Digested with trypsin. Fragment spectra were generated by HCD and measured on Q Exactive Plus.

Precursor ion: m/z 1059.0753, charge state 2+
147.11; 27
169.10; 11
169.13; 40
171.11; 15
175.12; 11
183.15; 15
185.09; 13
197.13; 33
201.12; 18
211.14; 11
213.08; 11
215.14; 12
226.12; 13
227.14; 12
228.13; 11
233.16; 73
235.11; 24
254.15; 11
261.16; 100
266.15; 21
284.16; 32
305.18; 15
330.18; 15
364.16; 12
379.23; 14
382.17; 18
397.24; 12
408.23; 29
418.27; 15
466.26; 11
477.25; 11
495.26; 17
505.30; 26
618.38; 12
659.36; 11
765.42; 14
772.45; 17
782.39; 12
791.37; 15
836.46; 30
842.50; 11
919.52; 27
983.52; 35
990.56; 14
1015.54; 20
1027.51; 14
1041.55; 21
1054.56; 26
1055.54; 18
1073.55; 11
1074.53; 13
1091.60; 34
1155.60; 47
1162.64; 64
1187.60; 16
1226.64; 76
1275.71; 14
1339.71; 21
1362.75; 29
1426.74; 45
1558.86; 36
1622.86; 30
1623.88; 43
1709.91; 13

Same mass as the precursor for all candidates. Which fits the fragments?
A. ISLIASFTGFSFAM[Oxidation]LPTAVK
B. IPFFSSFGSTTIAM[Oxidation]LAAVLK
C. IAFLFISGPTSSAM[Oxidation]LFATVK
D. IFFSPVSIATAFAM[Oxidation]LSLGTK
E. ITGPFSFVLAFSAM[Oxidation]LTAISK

Candidate D: IFFSPVSIATAFAM[Oxidation]LSLGTK.

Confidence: very strong
Fragment annotation:
261.16  b2
1226.64  y12
233.16  a2
1162.64  y12-CH4SO
1155.60  y11
1426.74  y14
1623.88  y16+i
169.13  internal-PV-CO
983.52  y9
1091.60  y11-CH4SO
197.13  internal-PV
284.16  internal-SPV
1622.86  y16
836.46  y8
408.23  b3
1362.75  y14-CH4SO
919.52  y9-CH4SO
147.11  y1
505.30  y5
1054.56  y10
235.11  internal-FS
1339.71  y13
266.15  internal-SPV-H2O
201.12  internal-SI
382.17  internal-FFS
495.26  b4
772.45  y8-CH4SO
305.18  y3
171.11  internal-LG
418.27  y4
765.42  y7
990.56  y10-CH4SO
185.09  internal-SP
1709.91  y17
397.24  internal-PVSI
618.38  y6
364.16  internal-FFS-H2O
477.25  b4-H2O